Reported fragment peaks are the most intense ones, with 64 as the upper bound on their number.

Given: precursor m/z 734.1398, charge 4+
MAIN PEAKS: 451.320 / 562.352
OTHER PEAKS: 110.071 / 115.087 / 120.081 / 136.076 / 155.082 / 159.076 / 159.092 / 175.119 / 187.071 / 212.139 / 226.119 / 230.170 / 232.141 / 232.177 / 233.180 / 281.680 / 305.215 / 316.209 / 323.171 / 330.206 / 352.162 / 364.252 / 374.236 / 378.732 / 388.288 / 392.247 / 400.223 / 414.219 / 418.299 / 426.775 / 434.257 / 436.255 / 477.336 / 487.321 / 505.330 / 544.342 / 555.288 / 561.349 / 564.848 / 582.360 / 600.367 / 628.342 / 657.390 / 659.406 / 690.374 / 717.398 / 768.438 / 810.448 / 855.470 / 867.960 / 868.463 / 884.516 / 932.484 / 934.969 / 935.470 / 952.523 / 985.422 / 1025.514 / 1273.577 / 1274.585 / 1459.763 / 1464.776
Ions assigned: 451.32 [y1 +K(tmtpro)] | 582.36 [y2 +M] | 768.44 [y3 +W] | 855.47 [y4 +S] | 952.52 [y5 +P] | 717.40 [y9^2] | 810.45 [y11^2 +SV] | 867.96 [y12^2 +D] | 932.48 [y13^2 +E] | 1025.51 [y15^2 +GE] | 392.25 [b1 +(tmtpro)-S] | 505.33 [b2 +L] | 562.35 [b3 +G] | 659.41 [b4 +P] | 884.52 [b6 +PQ] | 934.97 [b15^2] | 487.32 [b2-H2O] | 544.34 [b3-H2O] | 364.25 [a1] | 477.34 [a2] | 155.08 [internal GP] | 159.08 [internal GE-CO] | 187.07 [internal GE] | 226.12 [internal PQ] | 323.17 [internal PPQ] | 159.09 [Imm-W] | 305.22 [cleaved tag] | 868.46 [y12^2 isotope] | 935.47 [b15^2 isotope]
Possible identities:
#1 (tmtpro)-SLGPPQGEEDSVPRDLPSWMK(tmtpro) | 99%
Precursor error: +1.7 ppm; Bonds covered: 15 of 20; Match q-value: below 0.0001; Protein match: DNA-dependent protein kinase catalytic subunit (PRKDC, P78527); Residues whose order the peaks leave open: P5-Q6, G7-E8, S11-V12, P13-D15

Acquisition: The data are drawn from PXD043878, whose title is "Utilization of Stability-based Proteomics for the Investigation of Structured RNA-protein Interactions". Source organism: Homo sapiens. Recorded for this sample: strain: LNCaP; material: nuclear lysate. Peptides were produced with trypsin as the protease. The fragmentation method was HCD, and the measurements were made on Orbitrap Exploris 480.